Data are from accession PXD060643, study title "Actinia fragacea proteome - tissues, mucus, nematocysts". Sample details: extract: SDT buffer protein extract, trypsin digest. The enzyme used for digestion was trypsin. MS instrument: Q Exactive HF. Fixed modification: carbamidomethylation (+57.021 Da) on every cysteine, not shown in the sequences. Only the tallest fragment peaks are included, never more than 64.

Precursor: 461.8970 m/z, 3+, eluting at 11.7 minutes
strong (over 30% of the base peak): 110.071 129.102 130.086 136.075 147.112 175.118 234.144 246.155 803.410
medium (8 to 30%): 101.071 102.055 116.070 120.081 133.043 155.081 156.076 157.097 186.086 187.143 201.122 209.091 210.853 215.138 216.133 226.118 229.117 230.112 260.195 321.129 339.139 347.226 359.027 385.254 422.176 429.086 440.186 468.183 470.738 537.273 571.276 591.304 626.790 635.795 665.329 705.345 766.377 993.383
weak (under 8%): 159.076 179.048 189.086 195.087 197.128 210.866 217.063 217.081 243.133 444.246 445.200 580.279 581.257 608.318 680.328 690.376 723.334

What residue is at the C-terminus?
Residue: lysine (K).

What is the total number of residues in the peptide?
It contains 12 residues.

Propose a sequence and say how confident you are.
1) IESNHPESETIK [very strong, 99%]

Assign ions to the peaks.
102.055 (Imm-E), 110.071 (Imm-H), 129.102 (y1-18), 130.086 (y1-17), 147.112 (y1), 215.138 (a2), 243.133 (b2), 260.195 (y2), 321.129 (int(SNH-18)), 339.139 (int(SNH)), 468.183 (int(ESNH)), 470.738 (y8^2), 571.276 (y10^2), 626.790 (y11-18^2), 635.795 (y11^2), 803.410 (y7)

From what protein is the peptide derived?
Spectrin beta chain (LOC116290061, A0A6P8HCV3, Actinia tenebrosa), residues 1704 to 1715.

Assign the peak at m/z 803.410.
The peak at m/z 803.410 is y7: the last 7 residues (PESETIK), charge 1+.